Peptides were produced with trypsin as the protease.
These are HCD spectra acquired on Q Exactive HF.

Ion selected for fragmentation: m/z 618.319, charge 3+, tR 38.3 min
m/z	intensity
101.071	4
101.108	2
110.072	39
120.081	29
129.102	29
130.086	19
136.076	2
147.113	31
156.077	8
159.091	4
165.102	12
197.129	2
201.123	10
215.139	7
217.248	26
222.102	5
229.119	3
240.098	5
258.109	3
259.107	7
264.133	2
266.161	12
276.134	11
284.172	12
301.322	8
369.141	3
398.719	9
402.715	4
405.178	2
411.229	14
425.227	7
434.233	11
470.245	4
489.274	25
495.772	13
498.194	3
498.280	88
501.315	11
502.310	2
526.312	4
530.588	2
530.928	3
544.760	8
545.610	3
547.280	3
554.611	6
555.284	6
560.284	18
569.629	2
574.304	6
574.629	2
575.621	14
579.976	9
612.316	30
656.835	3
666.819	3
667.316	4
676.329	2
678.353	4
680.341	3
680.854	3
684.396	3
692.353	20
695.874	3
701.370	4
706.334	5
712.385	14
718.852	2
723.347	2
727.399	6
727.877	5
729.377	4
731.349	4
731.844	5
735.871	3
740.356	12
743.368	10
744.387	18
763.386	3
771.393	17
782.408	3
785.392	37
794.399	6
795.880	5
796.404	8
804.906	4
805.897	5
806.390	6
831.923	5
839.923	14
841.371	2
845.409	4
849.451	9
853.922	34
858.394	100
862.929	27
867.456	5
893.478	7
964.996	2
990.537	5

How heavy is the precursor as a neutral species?
Multiplying (m/z − 1.00728) by 3 gives a neutral mass of 1851.935 Da.

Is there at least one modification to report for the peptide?
Modifications to report: none.

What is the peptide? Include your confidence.
- DLQTREDIRNAAWHK (0.99)

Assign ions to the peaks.
mz,ion
147.113,y1 +K
284.172,y2 +H
498.280,y8^2
579.976,y14^3
229.119,b2 +DL
743.368,b6
858.394,b7 +D
656.835,b11^2
692.353,b12^2 +A
785.392,b13^2 +W
853.922,b14^2 +H
129.102,y1-18
130.086,y1-17
266.161,y2-18
547.280,y9-17^2
841.371,b7-17
555.284,b9-18^2
845.409,b14-17^2
201.123,a2
101.071,imm. Q
101.108,imm. K
110.072,imm. H
159.091,imm. W